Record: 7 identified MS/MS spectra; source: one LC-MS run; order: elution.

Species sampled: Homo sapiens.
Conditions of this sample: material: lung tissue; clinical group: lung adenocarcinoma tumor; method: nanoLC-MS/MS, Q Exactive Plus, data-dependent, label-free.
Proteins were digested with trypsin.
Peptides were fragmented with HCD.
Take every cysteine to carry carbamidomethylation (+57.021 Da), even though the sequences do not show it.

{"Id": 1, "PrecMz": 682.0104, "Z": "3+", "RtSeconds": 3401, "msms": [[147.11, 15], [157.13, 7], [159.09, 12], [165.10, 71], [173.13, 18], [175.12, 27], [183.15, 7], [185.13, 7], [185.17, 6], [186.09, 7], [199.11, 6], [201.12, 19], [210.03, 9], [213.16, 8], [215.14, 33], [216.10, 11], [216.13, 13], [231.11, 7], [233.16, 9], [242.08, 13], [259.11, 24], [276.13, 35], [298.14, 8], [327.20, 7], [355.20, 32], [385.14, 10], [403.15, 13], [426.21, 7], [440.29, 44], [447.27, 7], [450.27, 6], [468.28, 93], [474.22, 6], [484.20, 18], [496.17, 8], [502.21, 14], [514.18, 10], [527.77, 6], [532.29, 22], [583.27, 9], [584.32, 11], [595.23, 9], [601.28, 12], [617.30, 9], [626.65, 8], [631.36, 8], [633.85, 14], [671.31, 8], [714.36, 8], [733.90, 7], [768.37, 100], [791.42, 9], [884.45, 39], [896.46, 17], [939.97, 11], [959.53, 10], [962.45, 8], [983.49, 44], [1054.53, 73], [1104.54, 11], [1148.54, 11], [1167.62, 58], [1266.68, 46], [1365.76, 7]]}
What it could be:
1) FQGEDTVVIASKPYAFDR picked at isotope +1 (90%)
Mods: none
Taxon: Homo sapiens
Neutral mass: 2043.009 Da (M+1 peak)
Peaks accounted for:
y6+ 768.37
y9+ 1054.53
y10+ 1167.62
y11+ 1266.68
y8+ 983.49
y16++ 884.45
b2+ 276.13
y1+ 175.12
b2-NH3+ 259.11
int TV 201.12
int TV-CO 173.13
y7+ 896.46
y11++ 633.85
int SK 216.13
int GEDT 403.15
y10++ 584.32
y17-NH3++ 939.97
y14++ 791.42
y5+ 671.31
int VI 213.16
y13++ 733.90
int IA 185.13
int IA-CO 157.13
y12+ 1365.76
y9++ 527.77
int VI-CO 185.17

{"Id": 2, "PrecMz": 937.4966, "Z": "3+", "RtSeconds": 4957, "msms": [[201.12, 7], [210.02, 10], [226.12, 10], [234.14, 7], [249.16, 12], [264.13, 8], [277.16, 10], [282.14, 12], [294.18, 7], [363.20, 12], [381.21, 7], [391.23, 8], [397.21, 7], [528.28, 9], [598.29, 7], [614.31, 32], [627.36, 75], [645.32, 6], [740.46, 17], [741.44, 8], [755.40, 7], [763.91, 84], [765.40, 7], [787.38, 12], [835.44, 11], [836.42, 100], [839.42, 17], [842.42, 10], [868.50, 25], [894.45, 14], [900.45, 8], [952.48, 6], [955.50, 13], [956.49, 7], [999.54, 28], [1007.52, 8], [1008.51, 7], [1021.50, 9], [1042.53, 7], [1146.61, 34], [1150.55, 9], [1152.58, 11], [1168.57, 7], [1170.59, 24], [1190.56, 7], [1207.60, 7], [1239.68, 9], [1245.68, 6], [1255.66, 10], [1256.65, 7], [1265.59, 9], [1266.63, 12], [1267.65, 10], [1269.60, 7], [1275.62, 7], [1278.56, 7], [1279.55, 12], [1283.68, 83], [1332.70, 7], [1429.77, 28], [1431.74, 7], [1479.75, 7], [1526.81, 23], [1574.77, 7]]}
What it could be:
1) LYLSNNHISQLPPSVFMQLPQLNR picked at isotope +1 (90%)
Mods: none
Taxon: Homo sapiens
Neutral mass: 2809.468 Da (M+1 peak)
Peaks accounted for:
y13++ 763.91
b11+ 1283.68
y5+ 627.36
y9+ 1146.61
y12+ 1429.77
y8+ 999.54
y7+ 868.50
b10+ 1170.59
y13+ 1526.81
b8+ 955.50
int PPS 282.14
a2+ 249.16
b10-H2O+ 1152.58
int PQ 226.12
b2+ 277.16
b7+ 842.42
int PPSVF 528.28
int PPS-H2O 264.13
b9+ 1042.53
int PPSV 381.21
int LS 201.12
y13-NH3++ 755.40
y10+ 1245.68

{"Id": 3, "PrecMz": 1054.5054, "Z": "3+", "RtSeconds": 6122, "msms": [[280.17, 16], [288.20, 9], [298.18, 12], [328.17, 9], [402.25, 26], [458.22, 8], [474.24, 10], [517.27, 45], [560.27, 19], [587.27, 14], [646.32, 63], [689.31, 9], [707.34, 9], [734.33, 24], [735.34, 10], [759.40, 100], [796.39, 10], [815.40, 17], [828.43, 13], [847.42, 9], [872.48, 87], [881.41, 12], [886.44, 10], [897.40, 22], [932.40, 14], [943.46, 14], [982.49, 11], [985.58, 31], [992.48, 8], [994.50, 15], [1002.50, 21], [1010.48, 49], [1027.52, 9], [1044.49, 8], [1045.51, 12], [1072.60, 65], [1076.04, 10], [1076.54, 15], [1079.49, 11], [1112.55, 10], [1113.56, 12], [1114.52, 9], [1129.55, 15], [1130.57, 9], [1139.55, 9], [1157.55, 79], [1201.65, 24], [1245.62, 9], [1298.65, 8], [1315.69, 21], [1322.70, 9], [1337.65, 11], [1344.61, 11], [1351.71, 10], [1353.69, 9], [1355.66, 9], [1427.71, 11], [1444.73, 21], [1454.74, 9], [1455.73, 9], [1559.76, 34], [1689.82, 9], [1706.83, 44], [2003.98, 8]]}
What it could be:
1) DVDKEFYLFPTVFDENESLLLEDNIR picked at isotope +1 (90%)
Mods: none
Taxon: Homo sapiens
Neutral mass: 3160.494 Da (M+1 peak)
Peaks accounted for:
y6+ 759.40
y7+ 872.48
b9+ 1157.55
y9+ 1072.60
y5+ 646.32
b8+ 1010.48
y4+ 517.27
y14+ 1706.83
y13+ 1559.76
y8+ 985.58
y3+ 402.25
y10+ 1201.65
b6+ 734.33
b7+ 897.40
y17++ 1002.50
y12+ 1444.73
y11+ 1315.69
int PTVFD 560.27
int PTV-H2O 280.17
y18++ 13C 1076.54
b5+ 587.27
int PTV 298.18
y12-NH3+ 1427.71
b11-H2O+ 1337.65
a8+ 982.49
b18-H2O++ 1079.49
y18++ 1076.04
y14-NH3+ 1689.82
b12+ 13C 1455.73
b9-H2O+ 1139.55
b12+ 1454.74
y2+ 288.20
b11+ 1355.66
y17+ 2003.98
b8-H2O+ 992.48
y11-NH3+ 1298.65
b4+ 458.22

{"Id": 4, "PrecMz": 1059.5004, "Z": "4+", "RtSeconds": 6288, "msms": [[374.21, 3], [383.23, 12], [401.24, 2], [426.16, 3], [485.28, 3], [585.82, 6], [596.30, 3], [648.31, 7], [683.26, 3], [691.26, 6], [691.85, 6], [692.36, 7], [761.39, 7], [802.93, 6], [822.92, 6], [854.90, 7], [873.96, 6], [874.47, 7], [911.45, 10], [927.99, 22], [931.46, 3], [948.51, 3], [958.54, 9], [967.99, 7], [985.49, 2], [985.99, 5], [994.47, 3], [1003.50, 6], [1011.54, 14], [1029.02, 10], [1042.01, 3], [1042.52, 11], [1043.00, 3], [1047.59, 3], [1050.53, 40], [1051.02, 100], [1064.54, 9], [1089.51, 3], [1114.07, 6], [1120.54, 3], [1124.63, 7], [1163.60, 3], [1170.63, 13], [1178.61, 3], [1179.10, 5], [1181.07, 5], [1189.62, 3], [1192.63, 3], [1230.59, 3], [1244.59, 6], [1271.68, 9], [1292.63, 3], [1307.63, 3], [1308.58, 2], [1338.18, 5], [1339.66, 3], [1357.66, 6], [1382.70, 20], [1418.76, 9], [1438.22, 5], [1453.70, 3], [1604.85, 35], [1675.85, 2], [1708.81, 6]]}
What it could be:
1) EMDSDIETMQQTIEDLEVASDPLYVPDPDPTKFPVNR (90%)
Mods: none
Precursor mass error: +2.7 ppm
Taxon: Homo sapiens
Neutral mass: 4233.972 Da
Peaks accounted for:
y16++ 927.99
y12+ 1382.70
y10+ 1170.63
y18++ 1029.02
y8+ 958.54
y19++ 1064.54
y12++ 691.85
y14++ 822.92
b6+ 691.26
y10++ 585.82
y20++ 1114.07
y17++ 13C 985.99
y35++++ 994.47
y4+ 485.28
int PLY 374.21
y17++ 985.49

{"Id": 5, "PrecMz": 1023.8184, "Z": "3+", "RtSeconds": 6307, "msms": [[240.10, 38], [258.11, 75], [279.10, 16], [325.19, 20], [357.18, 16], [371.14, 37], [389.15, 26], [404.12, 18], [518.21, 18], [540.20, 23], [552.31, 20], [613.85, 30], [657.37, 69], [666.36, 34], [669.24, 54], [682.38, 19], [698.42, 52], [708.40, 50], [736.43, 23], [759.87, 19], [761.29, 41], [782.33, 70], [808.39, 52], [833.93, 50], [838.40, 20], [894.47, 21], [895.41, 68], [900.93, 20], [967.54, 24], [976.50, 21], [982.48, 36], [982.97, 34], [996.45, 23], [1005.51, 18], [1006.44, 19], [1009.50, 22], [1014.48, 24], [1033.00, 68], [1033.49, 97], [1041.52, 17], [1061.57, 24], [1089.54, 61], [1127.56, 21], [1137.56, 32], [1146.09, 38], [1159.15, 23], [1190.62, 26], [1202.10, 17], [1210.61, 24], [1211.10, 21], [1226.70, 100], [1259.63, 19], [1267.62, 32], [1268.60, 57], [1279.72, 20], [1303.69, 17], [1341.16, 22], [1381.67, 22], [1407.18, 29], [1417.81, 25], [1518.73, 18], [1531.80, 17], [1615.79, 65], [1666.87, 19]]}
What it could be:
1) EQMFNELLTYNAPHLMQDLDTYLGGR (99%)
Mods: none
Precursor mass error: -1.2 ppm
Taxon: Homo sapiens
Neutral mass: 3068.433 Da
Peaks accounted for:
y18++ 13C 1033.49
b2+ 258.11
y18++ 1033.00
y14+ 1615.79
y19++ 1089.54
y11+ 1268.60
y14++ 808.39
b6-H2O+ 761.29
b2-H2O+ 240.10
y20++ 1146.09
b3-H2O+ 371.14
y17++ 982.48
y6+ 666.36
y22++ 1267.62
y10+ 1137.56
b3+ 389.15
y21++ 1210.61
y12+ 1381.67
y23++ 1341.16
y9+ 1009.50
y8+ 894.47
y16++ 900.93
y13++ 759.87
b4-H2O+ 518.21
y13+ 1518.73
y21-NH3++ 1202.10
int NEL 357.18

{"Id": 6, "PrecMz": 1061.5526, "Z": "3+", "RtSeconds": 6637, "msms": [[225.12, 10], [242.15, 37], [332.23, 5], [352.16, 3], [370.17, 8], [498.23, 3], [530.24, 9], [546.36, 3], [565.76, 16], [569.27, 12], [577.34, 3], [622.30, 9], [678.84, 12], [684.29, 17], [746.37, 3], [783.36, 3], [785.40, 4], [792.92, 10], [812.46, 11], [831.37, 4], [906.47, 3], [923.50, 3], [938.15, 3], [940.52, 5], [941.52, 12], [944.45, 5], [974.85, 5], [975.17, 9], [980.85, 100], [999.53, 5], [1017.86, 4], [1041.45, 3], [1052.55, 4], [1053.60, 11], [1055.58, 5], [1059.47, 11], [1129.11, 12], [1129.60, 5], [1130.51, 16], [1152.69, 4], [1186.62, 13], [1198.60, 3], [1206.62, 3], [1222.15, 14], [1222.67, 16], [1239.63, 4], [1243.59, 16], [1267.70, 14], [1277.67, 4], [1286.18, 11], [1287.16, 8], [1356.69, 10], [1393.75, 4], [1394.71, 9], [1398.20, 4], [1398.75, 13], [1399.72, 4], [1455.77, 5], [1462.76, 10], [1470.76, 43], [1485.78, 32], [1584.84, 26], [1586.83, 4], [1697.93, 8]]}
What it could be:
1) IQPGSQQADFLDALIVSMDVIQHETIGKK picked at isotope +1 (90%)
Mods: none
Taxon: Homo sapiens
Neutral mass: 3181.636 Da (M+1 peak)
Peaks accounted for:
y27+++ 980.85
y27++ 1470.76
b2+ 242.15
y13+ 1485.78
y14+ 1584.84
y22++ 1222.15
y11+ 1267.70
y21++ 1186.62
y12+ 1398.75
y17++ 941.52
y20++ 1129.11
int PGSQQA 569.27
y9+ 1053.60
y23++ 1286.18
y7+ 812.46
y14++ 792.92
b2-NH3+ 225.12
y15+ 1697.93
int QPGS 370.17
y19++ 1055.58
y3+ 332.23
y8+ 940.52
y23-NH3++ 1277.67
y10+ 1152.69
y5+ 546.36
int PGSQQ 498.23
y8-NH3+ 923.50

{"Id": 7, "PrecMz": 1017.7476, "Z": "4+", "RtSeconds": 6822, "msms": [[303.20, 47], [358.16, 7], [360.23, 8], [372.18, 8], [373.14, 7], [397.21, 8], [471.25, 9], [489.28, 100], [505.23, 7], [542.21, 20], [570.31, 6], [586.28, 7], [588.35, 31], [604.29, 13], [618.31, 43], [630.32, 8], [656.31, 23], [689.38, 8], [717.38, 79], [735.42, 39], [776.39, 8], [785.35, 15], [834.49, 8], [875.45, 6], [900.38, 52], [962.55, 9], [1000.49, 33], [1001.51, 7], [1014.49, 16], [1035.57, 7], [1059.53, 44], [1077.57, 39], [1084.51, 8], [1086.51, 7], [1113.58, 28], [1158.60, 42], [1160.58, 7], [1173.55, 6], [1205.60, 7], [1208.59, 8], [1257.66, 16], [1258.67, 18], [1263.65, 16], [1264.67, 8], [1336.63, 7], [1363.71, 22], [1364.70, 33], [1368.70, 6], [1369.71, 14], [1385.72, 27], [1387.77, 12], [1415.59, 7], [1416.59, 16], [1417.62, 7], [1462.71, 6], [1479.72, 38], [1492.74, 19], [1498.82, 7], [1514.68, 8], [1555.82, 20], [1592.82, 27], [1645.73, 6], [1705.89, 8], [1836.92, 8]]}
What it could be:
1) FVIEEVPGELMQEDLATDDVMLLDTWDQVFVWVGK picked at isotope +1 (90%)
Mods: none
Taxon: Homo sapiens
Neutral mass: 4066.961 Da (M+1 peak)
Peaks accounted for:
y4+ 489.28
b6+ 717.38
y3+ 303.20
b5+ 618.31
y9+ 1077.57
y6+ 735.42
y12+ 1479.72
b9+ 1000.49
y11+ 1364.70
y5+ 588.35
b10+ 1113.58
y13+ 1592.82
int PGELMQ 656.31
y10+ 1263.65
y8+ 962.55
int VIEE 471.25
int PGEL 397.21
y7+ 834.49
y15+ 1836.92
b3+ 360.23
y14+ 1705.89
a6+ 689.38
int IEE 372.18
int QED 373.14
int EEV 358.16
y20-H2O++ 1160.58
y12-NH3+ 1462.71